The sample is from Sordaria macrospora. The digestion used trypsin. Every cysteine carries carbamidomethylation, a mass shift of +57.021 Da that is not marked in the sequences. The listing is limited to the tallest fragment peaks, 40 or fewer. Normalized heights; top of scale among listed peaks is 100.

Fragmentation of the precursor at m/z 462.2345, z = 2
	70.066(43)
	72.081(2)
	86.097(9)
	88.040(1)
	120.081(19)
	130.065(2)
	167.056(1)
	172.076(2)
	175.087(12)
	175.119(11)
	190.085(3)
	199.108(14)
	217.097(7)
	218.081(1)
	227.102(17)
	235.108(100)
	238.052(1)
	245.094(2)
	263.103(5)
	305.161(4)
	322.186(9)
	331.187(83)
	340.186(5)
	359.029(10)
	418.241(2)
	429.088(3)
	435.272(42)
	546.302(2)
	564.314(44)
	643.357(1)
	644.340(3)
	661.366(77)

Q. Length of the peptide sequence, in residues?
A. Number of residues: 7.

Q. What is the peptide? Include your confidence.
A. DFPELFR, firm

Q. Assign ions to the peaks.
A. 70.07 (imm. P), 86.10 (imm. L/I), 88.04 (a1), 120.08 (imm. F), 175.12 (y1), 199.11 (internal PE-CO), 227.10 (internal PE), 235.11 (a2), 245.09 (b2-H2O), 263.10 (b2), 305.16 (y2-NH3), 322.19 (y2), 331.19 (y5(2+)), 340.19 (internal PEL), 418.24 (y3-NH3), 435.27 (y3), 546.30 (y4-H2O), 564.31 (y4), 643.36 (y5-H2O), 644.34 (y5-NH3), 661.37 (y5)

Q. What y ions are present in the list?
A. y1, y2, y3, y4 and y5.

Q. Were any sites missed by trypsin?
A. No missed cleavages.

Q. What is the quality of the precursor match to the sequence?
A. Since the calculated m/z is 462.2347, the error works out to -0.5 ppm.